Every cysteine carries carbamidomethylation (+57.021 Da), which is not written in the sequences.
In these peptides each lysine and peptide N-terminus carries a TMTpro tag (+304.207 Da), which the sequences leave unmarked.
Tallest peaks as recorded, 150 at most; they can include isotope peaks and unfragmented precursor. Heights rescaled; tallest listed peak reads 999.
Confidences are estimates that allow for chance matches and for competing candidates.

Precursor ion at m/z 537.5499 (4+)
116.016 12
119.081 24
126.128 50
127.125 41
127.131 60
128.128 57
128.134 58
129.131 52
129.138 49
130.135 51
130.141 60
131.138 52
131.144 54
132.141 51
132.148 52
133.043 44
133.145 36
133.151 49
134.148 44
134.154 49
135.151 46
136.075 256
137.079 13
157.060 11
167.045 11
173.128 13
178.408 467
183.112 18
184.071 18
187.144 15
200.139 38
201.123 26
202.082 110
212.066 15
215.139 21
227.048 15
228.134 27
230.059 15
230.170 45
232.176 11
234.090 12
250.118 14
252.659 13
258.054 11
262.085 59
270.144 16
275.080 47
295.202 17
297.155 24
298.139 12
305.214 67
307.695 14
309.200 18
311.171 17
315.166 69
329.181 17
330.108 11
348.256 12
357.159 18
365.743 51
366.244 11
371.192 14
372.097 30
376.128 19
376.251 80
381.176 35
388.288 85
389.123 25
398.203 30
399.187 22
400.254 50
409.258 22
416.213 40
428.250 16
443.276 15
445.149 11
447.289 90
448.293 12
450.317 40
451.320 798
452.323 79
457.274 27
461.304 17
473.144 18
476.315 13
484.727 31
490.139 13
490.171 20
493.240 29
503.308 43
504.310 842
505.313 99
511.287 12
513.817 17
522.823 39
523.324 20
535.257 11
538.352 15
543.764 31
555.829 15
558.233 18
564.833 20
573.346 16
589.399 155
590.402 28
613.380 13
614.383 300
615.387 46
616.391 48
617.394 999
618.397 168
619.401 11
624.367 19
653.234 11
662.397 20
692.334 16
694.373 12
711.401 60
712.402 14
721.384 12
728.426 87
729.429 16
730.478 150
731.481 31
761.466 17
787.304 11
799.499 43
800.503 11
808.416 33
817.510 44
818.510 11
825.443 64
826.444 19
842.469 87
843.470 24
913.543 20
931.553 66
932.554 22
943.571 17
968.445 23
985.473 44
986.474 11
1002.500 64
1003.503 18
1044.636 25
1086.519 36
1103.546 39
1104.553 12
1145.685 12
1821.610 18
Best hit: AAGILSNLTCNNYK
P(correct): 99%
Formula: C81[13C]14H157N21[15N]4O28S | Calculated mass: 2146.1702 Da | Explained intensity: 79% | Backbone bonds with an ion: 13 of 13 | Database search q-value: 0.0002 | Protein match: Catenin beta-1 (CTNNB1, P35222) | Protein positions: 420-433 | Protein's organism: Homo sapiens | Observed mass: 2146.170 Da | Cleavage: one end was not made by the enzyme | Residues the ladder does not order: none
Identified fragments: 126.128 is reporter, 127.125 is reporter, 127.131 is reporter, 128.128 is reporter, 128.134 is reporter, 129.131 is reporter, 129.138 is reporter, 130.135 is reporter, 130.141 is reporter, 131.138 is reporter, 131.144 is reporter, 132.141 is reporter, 132.148 is reporter, 133.043 is imm. C(cam), 133.145 is reporter, 133.151 is reporter, 134.148 is reporter, 134.154 is reporter, 135.151 is reporter, 136.075 is imm. Y, 137.079 is imm. Y M+1, 173.128 is int LS-28, 183.112 is int LS-18, 184.071 is int SN-18, 187.144 is int LT-28, 200.139 is int NL-28, 201.123 is int LS, 202.082 is int SN, 215.139 is int LT, 228.134 is int NL, 234.090 is int TC-28, 262.085 is int TC, 275.080 is int CN, 297.155 is int LSN-18, 305.214 is cleaved tag, 307.695 is y2^2+, 311.171 is int NLT-18, 315.166 is int LSN, 329.181 is int NLT, 348.256 is a1, 376.128 is int TCN, 376.251 is b1, 389.123 is int CNN, 416.213 is int SNLT, 428.250 is int ILSN, 447.289 is b2, 448.293 is b2 M+1, 451.320 is y1, 452.323 is y1 M+1, 476.315 is a3, 490.171 is int TCNN, 493.240 is y5-17^2+, 504.310 is b3, 505.313 is b3 M+1, 543.764 is y6-17^2+, 589.399 is a4, 590.402 is a4 M+1, 614.383 is y2, 615.387 is y2 M+1, 617.394 is b4, 618.397 is b4 M+1, 619.401 is b4 M+2, 711.401 is y3-17, 712.402 is y3-17 M+1, 728.426 is y3, 729.429 is y3 M+1, 730.478 is b5, 731.481 is b5 M+1, 799.499 is b6-18, 800.503 is b6-18 M+1, 817.510 is b6, 818.510 is b6 M+1, 825.443 is y4-17, 826.444 is y4-17 M+1, 842.469 is y4, 843.470 is y4 M+1, 913.543 is b7-18, 931.553 is b7, 932.554 is b7 M+1, 985.473 is y5-17, 986.474 is y5-17 M+1, 1002.500 is y5, 1003.503 is y5 M+1, 1044.636 is b8, 1086.519 is y6-17, 1103.546 is y6, 1104.553 is y6 M+1, 1145.685 is b9

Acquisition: The origin of the sample is Homo sapiens. The sample: strain: HCT116; material: cell lysate; extract: soluble fraction after 48-58 °C heat gradient; multiplexed treatments: water control, O-acetyl-ADP-ribose, ADP-ribose, nicotinamide, NAD, AMP (1 mM each). Proteins were digested with trypsin. Spectra were recorded on Orbitrap Fusion Lumos using HCD fragmentation.